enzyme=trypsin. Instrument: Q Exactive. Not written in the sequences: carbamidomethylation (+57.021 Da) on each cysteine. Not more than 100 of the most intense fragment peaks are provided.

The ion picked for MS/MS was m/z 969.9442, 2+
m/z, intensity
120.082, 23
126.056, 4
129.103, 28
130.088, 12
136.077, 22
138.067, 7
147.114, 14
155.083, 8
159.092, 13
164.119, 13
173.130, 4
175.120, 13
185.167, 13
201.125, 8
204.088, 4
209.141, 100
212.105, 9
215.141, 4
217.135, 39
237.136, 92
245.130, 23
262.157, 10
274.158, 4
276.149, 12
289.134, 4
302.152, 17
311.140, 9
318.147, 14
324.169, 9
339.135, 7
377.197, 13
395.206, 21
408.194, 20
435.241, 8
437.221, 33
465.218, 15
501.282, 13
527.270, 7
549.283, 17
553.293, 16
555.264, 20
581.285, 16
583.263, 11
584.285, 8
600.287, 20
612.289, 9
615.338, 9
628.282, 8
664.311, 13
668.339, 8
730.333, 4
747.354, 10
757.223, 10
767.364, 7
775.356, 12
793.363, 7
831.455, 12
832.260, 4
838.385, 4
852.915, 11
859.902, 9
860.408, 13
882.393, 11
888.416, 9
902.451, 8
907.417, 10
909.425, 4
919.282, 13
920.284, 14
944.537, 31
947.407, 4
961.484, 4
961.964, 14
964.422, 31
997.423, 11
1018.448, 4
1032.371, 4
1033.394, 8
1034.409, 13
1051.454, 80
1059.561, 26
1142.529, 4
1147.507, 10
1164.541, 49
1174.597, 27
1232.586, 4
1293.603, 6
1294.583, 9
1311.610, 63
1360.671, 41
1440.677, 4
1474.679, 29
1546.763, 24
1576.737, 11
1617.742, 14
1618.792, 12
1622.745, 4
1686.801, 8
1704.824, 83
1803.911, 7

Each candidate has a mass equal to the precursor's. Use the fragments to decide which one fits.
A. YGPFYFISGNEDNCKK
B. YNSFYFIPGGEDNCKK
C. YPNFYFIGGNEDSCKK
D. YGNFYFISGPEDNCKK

YGPFYFISGNEDNCKK, choice A.

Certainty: confident, 99%
Peak identities: {"y9": 1051.454, "y11": 1311.610, "y10": 1164.541, "a4": 437.221, "y8": 964.422, "y12": 1474.679, "y1-H2O": 129.103, "Imm-F": 120.082, "Imm-Y": 136.077, "PFYF internal": 555.264, "a5": 600.287, "PFY internal": 408.194, "GPF internal": 302.152, "y4": 549.283, "b4": 465.218, "y1": 147.114, "b3": 318.147, "y14(2+) 13C": 860.408, "y5": 664.311, "b6": 775.356, "y1-NH3": 130.088, "y10-NH3": 1147.507, "a6": 747.354, "y11-NH3": 1294.583, "y15(2+)": 888.416, "y14(2+)": 859.902, "b5": 628.282, "y3": 435.241, "y6": 793.363, "y11-H2O": 1293.603}